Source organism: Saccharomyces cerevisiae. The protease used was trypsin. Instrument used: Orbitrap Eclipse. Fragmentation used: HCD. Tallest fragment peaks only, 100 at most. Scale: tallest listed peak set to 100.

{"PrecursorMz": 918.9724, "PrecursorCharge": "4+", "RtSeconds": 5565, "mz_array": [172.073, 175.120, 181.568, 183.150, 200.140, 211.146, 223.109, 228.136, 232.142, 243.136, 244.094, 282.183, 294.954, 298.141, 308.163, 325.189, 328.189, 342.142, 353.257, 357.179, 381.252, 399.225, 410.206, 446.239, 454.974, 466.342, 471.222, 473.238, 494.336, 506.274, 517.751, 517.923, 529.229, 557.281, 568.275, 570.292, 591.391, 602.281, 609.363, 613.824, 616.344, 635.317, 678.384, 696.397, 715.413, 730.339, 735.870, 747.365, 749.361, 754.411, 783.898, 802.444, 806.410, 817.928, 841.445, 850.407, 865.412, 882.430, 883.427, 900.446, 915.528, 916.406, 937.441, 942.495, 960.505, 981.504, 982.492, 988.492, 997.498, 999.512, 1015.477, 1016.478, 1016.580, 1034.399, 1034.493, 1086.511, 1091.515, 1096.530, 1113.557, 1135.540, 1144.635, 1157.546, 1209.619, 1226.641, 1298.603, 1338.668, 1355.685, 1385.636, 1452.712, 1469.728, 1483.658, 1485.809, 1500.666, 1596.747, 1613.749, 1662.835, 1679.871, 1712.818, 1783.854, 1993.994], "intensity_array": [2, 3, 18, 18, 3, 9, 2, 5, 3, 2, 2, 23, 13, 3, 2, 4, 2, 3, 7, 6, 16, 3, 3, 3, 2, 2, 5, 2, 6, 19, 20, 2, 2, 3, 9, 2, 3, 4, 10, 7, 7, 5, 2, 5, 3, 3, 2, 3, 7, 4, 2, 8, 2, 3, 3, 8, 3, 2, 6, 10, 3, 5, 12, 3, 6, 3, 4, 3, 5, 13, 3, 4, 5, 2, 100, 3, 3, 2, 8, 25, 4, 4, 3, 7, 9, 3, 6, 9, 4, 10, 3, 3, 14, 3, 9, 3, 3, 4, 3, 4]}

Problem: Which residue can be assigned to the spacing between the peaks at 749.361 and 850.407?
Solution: The residue mass of threonine (T) is 101.048, which matches the gap of 101.046.

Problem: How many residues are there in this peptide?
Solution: Residue count: 33.

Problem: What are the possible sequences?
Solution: NGSTLEQK(ac)VNLENPIPIAVLDSYTPSTNEPYAR
Probability: 99%

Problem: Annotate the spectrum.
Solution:
* 172.073 = b2
* 175.120 = y1
* 183.150 = internal-PI-CO
* 200.140 = internal-NL-CO
* 211.146 = internal-PI
* 228.136 = internal-NL
* 243.136 = internal-LE
* 244.094 = internal-EN
* 282.183 = internal-PIA
* 325.189 = internal-NPI
* 328.189 = internal-VLD
* 342.142 = b4-H2O
* 357.179 = internal-NLE
* 381.252 = internal-PIAV
* 399.225 = internal-AVLD
* 471.222 = internal-NLEN
* 473.238 = b5
* 494.336 = internal-PIAVL
* 506.274 = y4
* 517.751 = y9^2
* 529.229 = internal-PSTNE
* 557.281 = b10^2
* 568.275 = y10^2
* 591.391 = internal-PIPIAV
* 602.281 = b6
* 609.363 = internal-PIAVLD
* 613.824 = b11^2
* 635.317 = y5
* 730.339 = b7
* 749.361 = y6
* 783.898 = b14^2
* 850.407 = y7
* 882.430 = b8-H2O
* 883.427 = b8-NH3
* 900.446 = b8
* 937.441 = y8
* 981.504 = b9-H2O
* 982.492 = b9-NH3
* 988.492 = y18-H2O^2
* 997.498 = y18^2
* 999.512 = b9
* 1016.478 = y9-H2O
* 1034.493 = y9
* 1096.530 = b10-NH3
* 1113.557 = b10
* 1135.540 = y10
* 1209.619 = b11-NH3
* 1226.641 = b11
* 1298.603 = y11
* 1338.668 = b12-NH3
* 1355.685 = b12
* 1385.636 = y12
* 1452.712 = b13-NH3
* 1469.728 = b13
* 1500.666 = y13
* 1613.749 = y14
* 1662.835 = b15-NH3
* 1679.871 = b15
* 1712.818 = y15
* 1783.854 = y16
* 1993.994 = y18

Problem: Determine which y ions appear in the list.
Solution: y1, y4, y5, y6, y7, y8, y9, y10, y11, y12, y13, y14, y15, y16 and y18.

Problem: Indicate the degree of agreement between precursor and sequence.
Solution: The m/z calculates to 918.9652, so the error is +7.8 ppm.

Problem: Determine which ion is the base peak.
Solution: Peak at m/z 1034.493, assigned y9: the last 9 residues (PSTNEPYAR), charge 1+.